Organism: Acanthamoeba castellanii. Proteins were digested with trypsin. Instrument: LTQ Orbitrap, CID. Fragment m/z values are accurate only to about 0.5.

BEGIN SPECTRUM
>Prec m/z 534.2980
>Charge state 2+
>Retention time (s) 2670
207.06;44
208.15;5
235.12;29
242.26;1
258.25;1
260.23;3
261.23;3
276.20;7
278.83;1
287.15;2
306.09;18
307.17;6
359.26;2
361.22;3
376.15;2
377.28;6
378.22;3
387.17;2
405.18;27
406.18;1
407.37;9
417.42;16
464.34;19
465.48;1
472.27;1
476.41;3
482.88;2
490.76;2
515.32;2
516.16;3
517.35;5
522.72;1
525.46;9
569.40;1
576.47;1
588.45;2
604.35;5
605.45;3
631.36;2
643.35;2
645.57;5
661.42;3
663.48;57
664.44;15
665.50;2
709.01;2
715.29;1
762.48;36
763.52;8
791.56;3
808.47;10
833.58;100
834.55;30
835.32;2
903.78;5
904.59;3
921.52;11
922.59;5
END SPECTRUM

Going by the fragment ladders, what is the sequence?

The precursor, m/z 534.2980 with charge state 2+, has neutral mass 1066.581 Da.

y series, read from the C-terminus, starting from water plus a proton (19.018):
y2 260.23: +241.21 = a gap, perhaps K/Q + L/I
y3 407.37: +147.14 = F
y4 464.34: +56.97 = G
y6 663.48: +199.14 = a gap, perhaps A + K/Q
y7 762.48: +99.00 = V
y8 833.58: +71.10 = A
Subtract the last y ion from the whole peptide (MH+): 234.01 = a gap, perhaps A + Y, or F + S, or H + P, or M(+15.99) + S

Starting from a proton (1.007), the b series reads from the N-terminus:
b2 235.12: +234.11 = a gap, perhaps A + Y, or F + S, or H + P, or M(+15.99) + S
b3 306.09: +70.97 = A
b4 405.18: +99.09 = V
b6 604.35: +199.17 = a gap, perhaps A + K/Q
b7 661.42: +57.07 = G
b8 808.47: +147.05 = F
b9 921.52: +113.05 = L/I
From the last b ion up to MH+ less water: 128.06 = K/Q

Together the steps give [234.11 Da]AV[199.17 Da]GFL(K/Q), with each open stretch written as its mass. Any L could be I.

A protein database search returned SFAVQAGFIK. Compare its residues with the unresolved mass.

The gap of 234.11 is SF, calculated 234.100.
The gap of 199.17 is QA, calculated 199.096.
Total: 1066.581 Da calculated, 1066.581 Da from the precursor.

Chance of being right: 99%
Fragment ions: 207.06 (a2), 235.12 (b2), 260.23 (y2), 306.09 (b3), 377.28 (a4), 405.18 (b4), 406.18 (b4 13C), 407.37 (y3), 417.42 (y8 2+), 464.34 (y4), 465.48 (y4 13C), 515.32 (b5-H2O), 517.35 (y5-H2O), 525.46 (precursor-H2O 2+), 604.35 (b6), 661.42 (b7), 663.48 (y6), 664.44 (y6 13C), 762.48 (y7), 763.52 (y7 13C), 808.47 (b8), 833.58 (y8), 834.55 (y8 13C), 921.52 (b9), 922.59 (b9 13C)